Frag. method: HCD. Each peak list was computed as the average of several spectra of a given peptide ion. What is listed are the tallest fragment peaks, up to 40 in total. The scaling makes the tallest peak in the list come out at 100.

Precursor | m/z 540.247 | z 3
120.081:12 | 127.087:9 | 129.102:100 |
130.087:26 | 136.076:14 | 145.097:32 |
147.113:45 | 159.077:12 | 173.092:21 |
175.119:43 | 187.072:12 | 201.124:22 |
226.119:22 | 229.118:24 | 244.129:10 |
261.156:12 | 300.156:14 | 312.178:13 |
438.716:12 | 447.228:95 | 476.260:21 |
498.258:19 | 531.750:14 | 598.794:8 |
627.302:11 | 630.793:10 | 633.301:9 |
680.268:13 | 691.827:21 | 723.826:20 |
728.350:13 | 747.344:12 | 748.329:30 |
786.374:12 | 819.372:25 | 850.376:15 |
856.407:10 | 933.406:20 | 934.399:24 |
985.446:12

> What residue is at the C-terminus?
Arginine, symbol R.

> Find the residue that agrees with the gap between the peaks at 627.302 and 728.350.
Delta = 101.048; match: threonine (T) (residue mass 101.048).

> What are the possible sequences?
ATGEM(ox)KEQTEWHR (confidence 99%)

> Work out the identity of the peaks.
{"y1": 175.119, "y2": 312.178, "y3": 498.258, "y4": 627.302, "y5": 728.350, "y6": 856.407, "y7": 985.446, "y9++": 630.793, "y11++": 723.826, "b2": 173.092, "y9-CH4SO++": 598.794, "y11-CH4SO++": 691.827, "a2": 145.097}